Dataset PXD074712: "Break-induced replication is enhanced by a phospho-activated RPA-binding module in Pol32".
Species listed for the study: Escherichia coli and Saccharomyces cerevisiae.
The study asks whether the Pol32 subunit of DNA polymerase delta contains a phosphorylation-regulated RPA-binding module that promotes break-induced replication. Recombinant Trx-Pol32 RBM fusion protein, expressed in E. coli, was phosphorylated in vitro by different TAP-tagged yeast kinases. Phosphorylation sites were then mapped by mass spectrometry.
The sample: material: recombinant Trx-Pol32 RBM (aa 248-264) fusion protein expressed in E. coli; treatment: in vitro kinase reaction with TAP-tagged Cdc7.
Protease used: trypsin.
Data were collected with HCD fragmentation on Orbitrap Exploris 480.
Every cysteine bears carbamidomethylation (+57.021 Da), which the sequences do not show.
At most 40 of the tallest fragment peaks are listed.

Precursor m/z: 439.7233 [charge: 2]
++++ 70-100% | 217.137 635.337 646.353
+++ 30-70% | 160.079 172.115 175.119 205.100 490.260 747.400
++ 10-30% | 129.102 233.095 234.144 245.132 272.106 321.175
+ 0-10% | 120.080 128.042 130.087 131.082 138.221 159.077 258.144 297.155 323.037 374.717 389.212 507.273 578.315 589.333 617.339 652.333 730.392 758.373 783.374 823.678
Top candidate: MTGVTVDR
Certainty: confident, 99%
Mods: none | Chemical formula: C35H63N11O13S | Monoisotopic mass: 877.4328 Da | Explained intensity: 40% | Cleavages seen: 6 of 7 | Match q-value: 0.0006 | Protein match: ATP-dependent RNA helicase HrpA (hrpA, P43329) | Residues: 950-957 | Protein's organism: Escherichia coli | Observed mass: 877.432 Da | Order taken from the database: V6-D7
Fragment assignments: y(1) 175.12; y(3) 389.21; y(4) 490.26; y(5) 589.33; y(6) 646.35; y(7) 747.40; b(2) 233.10; b(3)-H2O 272.11; a(2) 205.10; int. TGV 258.14